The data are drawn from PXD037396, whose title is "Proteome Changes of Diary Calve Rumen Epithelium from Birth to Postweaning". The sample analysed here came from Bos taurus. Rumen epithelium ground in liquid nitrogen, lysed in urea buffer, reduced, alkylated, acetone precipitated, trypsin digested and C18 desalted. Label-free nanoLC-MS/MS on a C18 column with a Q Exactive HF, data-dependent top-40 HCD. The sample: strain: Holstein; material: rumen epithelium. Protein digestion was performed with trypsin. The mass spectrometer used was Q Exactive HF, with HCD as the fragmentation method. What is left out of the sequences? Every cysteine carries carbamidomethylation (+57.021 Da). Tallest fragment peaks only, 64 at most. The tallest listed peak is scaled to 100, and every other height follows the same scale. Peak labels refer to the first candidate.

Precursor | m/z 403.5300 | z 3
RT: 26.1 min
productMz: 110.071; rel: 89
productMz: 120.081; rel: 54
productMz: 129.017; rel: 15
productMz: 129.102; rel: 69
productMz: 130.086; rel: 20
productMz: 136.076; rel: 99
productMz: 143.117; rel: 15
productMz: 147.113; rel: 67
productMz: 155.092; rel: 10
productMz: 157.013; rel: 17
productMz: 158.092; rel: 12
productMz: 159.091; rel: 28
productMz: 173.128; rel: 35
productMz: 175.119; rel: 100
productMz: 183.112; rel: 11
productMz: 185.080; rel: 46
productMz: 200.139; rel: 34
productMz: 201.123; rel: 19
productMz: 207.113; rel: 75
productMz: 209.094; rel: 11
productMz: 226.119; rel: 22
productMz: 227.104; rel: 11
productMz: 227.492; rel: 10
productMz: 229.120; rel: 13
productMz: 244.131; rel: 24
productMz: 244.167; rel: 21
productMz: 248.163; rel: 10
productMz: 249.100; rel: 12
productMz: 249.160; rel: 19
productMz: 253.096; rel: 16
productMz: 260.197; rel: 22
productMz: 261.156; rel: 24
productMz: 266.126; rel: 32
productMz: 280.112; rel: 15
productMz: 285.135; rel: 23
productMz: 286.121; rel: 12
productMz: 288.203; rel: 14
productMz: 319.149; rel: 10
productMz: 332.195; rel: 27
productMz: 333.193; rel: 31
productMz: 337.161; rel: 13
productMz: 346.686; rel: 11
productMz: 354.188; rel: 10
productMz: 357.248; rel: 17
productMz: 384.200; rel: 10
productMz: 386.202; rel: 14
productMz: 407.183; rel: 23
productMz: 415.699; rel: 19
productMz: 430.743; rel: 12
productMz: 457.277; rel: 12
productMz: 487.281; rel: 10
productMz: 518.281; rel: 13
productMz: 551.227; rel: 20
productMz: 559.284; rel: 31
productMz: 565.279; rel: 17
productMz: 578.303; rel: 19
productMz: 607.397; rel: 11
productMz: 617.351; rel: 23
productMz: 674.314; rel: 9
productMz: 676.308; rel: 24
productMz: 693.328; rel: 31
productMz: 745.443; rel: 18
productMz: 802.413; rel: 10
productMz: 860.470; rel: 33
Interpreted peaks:
immonium F 120.081
y1-H2O 129.102
y1-NH3 130.086
y1 147.113
immonium W 159.091
y2 333.193
b3 407.183
y4 559.284
y5 674.314
y6 802.413
Top candidate: VCFKDPEWK
Confidence in the match: very strong, 99%
Modified residues: only the fixed ones | Elemental formula: C56H81N13O15S | Monoisotopic mass: 1207.5696 Da | Precursor mass error: -1.2 ppm | Explained intensity: 21% | Bonds covered: 5 of 8 | Protein: MYB binding protein 1a (MYBBP1A, E1BKX3) | Residues: 1058-1066 | Protein's organism: Bos taurus | Measured neutral mass: 1207.568 Da | Order not fixed by the main ion series: V1-F3, P6-E7
Apparently also in the isolation window: AYIDKVEELK (3+), giving y2 260.197, y4 518.281, y5 617.351, y6 745.443, y7 860.470